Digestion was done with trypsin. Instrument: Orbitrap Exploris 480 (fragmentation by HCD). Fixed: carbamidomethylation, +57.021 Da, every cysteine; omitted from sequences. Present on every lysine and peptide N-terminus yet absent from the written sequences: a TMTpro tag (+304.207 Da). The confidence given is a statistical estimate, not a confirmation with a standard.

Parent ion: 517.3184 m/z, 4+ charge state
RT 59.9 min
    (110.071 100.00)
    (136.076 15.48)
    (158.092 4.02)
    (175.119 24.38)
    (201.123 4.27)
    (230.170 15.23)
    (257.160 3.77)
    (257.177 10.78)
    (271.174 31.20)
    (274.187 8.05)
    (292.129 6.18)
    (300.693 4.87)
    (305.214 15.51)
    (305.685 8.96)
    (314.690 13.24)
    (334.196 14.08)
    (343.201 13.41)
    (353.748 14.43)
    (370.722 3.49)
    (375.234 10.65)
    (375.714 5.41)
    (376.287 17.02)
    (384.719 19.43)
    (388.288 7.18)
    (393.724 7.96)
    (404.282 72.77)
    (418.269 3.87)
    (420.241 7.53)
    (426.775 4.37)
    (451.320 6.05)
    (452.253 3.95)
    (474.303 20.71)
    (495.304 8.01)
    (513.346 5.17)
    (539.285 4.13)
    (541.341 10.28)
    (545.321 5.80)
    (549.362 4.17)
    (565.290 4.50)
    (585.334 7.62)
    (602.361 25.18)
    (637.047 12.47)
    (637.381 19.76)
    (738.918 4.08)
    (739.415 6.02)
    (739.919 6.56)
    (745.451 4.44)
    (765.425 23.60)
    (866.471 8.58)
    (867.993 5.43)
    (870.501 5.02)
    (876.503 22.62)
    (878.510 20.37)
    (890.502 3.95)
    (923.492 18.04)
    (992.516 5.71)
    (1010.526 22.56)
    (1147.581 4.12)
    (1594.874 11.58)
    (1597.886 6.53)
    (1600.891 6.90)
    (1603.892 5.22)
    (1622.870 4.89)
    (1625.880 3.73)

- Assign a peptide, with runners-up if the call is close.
  1. DKHIEEVRK (0.99)

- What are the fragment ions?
  110.071 [immonium H], 305.214 [tag ion], 353.748 [y3(2+)], 418.269 [y4(2+)], 420.241 [b1], 426.775 [b2(2+)], 451.320 [y1], 495.304 [b3(2+)]
Probable co-eluting peptide: VHSGTYQVTVR, 3+, precursor 517.62. Ions: 175.119 [y1], 274.187 [y2], 375.234 [y3], 474.303 [y4], 541.341 [b2], 602.361 [y5], 765.425 [y6], 866.471 [y7], 923.492 [y8], 1010.526 [y9], 1147.581 [y10]